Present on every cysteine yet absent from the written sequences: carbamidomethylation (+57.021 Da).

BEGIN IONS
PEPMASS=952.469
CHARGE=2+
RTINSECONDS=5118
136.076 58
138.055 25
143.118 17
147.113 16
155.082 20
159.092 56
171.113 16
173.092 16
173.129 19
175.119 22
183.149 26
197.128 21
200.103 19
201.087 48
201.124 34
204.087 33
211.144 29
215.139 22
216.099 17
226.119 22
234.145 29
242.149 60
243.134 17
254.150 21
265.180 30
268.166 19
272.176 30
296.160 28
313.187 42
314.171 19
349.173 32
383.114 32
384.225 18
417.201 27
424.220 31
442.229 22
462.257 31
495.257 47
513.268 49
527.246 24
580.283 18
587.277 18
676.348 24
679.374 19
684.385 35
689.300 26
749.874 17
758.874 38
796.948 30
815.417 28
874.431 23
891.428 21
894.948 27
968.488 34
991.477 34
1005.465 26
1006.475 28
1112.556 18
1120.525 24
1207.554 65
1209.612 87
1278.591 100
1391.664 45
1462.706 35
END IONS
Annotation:
  147.11 y1
  159.09 imm(W)
  173.09 a2
  201.09 b2
  234.15 y2
  296.16 b3-18
  313.19 internal ALQ
  314.17 b3
  349.17 y3
  384.23 internal ALQA
  424.22 b4-18
  442.23 b4
  462.26 y4
  495.26 b5-18
  513.27 b5
  676.35 y6
  679.37 b7-18
  991.48 y8
  1120.53 y9
  1207.55 y10
  1278.59 y11
  1391.66 y12
  1462.71 y13
Candidate peptides:
- EALQAIASEWEDVIDSK (0.99)
Modified residues: none | Molecular formula: C83H130N20O31 | Monoisotopic mass: 1902.9211 Da | Share of listed intensity explained: 42% | Cleavages seen: 13 of 16 | Observed mass: 1902.923 Da | Residues the ladder does not order: E1-A2, W10-E11, D12-V13

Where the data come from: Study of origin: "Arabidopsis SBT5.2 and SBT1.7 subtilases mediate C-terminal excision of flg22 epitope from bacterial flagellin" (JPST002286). Sample conditions: organism: Arabidopsis thaliana; strain: Columbia; material: leaf apoplastic fluid; genotype: wild type; extract: Lys-C/trypsin digest. Cleavage enzyme: trypsin. Peptides were fragmented with HCD and the spectra were recorded on Q Exactive.